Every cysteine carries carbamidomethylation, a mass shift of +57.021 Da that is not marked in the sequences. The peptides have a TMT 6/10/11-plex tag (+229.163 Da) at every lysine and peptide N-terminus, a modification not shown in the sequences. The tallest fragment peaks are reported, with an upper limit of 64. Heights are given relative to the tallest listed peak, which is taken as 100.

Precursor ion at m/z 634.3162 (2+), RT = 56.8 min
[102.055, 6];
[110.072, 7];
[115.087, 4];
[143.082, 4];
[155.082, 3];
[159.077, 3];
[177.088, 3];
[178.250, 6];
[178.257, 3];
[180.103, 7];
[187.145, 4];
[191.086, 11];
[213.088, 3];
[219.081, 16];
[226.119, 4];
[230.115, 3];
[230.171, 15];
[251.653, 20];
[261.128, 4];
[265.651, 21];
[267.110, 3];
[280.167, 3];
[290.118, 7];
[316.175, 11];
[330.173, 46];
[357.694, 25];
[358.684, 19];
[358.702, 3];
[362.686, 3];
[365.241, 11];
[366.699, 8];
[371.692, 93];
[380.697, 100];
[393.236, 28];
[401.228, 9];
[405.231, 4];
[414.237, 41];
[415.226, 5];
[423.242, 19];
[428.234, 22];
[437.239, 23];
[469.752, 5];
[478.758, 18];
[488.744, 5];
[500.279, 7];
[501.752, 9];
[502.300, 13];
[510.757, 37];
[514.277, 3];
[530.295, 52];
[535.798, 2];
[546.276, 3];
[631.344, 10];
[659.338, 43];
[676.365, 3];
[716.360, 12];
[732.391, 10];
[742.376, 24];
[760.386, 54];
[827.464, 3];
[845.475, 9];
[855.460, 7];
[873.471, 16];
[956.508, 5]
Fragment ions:
- y2 +AS, 177.088
- b1 +Y, 393.236
- b2 +H, 530.295
- b3 +E, 659.338
- b4 +T, 760.386
- b4²⁺, 380.697
- b5 +I, 873.471
- b5²⁺, 437.239
- b6²⁺ +M(+15.99), 510.757
- b7²⁺ +A, 546.276
- y2-H2O, 159.077
- y3-H2O, 230.115
- b4-H2O, 742.376
- b4-H2O²⁺, 371.692
- b5-H2O, 855.460
- b5-H2O²⁺, 428.234
- b6-CH4SO, 956.508
- b6-H2O²⁺, 501.752
- a1, 365.241
- a2, 502.300
- a3, 631.344
- a4, 732.391
- a5, 845.475
- AA-CO internal, 115.087
- AA internal, 143.082
- M(+15.99)A-CO internal, 191.086
- M(+15.99)A internal, 219.081
- IM(+15.99) internal, 261.128
- HE internal, 267.110
- M(+15.99)AA internal, 290.118
- immonium E, 102.055
- immonium H, 110.072
- tag ion, 230.171
Possible peptides: {"YHETIM(+15.99)AAS": "99%"}
Modified residues: oxidation on M6
Intensity explained: 67%
Cleavages seen: 7 of 8
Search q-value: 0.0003
Protein's organism: Desulfitobacterium hafniense
Precursor neutral mass: 1266.618 Da
Cleavage: one end was not made by the enzyme

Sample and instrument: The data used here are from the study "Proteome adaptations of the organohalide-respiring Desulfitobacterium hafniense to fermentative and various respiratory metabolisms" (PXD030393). Sample: Desulfitobacterium hafniense DCB-2. Sample details: strain: DCB-2; material: cells; extract: OFF-Gel peptide fraction; fraction: 04. Proteolytic enzyme: trypsin. Precursors were fragmented using HCD; instrument: Orbitrap Fusion Lumos.